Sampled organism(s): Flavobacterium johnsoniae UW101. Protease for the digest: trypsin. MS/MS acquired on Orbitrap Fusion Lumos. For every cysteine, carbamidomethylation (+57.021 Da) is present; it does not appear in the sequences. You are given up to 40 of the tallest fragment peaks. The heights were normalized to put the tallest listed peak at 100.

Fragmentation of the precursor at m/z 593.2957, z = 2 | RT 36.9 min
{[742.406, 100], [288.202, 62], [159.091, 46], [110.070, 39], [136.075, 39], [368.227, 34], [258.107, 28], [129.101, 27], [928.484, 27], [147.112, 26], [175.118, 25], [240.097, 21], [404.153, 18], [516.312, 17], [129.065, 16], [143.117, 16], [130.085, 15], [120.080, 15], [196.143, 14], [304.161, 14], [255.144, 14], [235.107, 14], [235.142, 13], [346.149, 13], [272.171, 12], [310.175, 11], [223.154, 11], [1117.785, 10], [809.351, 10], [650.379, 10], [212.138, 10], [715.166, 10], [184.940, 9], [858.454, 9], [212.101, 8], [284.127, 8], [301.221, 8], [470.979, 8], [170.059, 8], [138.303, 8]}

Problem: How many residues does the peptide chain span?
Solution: It contains 9 residues.

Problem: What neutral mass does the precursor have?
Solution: Computed: 1184.577 Da. Method: (m/z − 1.00728) × 2.

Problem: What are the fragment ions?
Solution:
| m/z | ion |
|---|---|
| 159.091 | imm(W) |
| 175.118 | y1 |
| 240.097 | b2-18 |
| 258.107 | b2 |
| 288.202 | y2 |
| 516.312 | y4 |
| 742.406 | y6 |
| 928.484 | y7 |

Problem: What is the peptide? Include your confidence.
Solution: EQWPELDLR
Certainty: very strong, 99%
Also possible: none found

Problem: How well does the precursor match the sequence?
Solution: Error in ppm: -4.8 (calculated m/z 593.2986).

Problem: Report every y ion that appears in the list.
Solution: y1, y2, y4, y6 and y7.

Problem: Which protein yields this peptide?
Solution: Type IX secretion system membrane protein PorP/SprF (Fjoh_4749, A5FAM8), residues 54 to 62.

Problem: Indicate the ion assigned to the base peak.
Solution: Identity of m/z 742.406: y6 - the last 6 residues (PELDLR), charge 1+.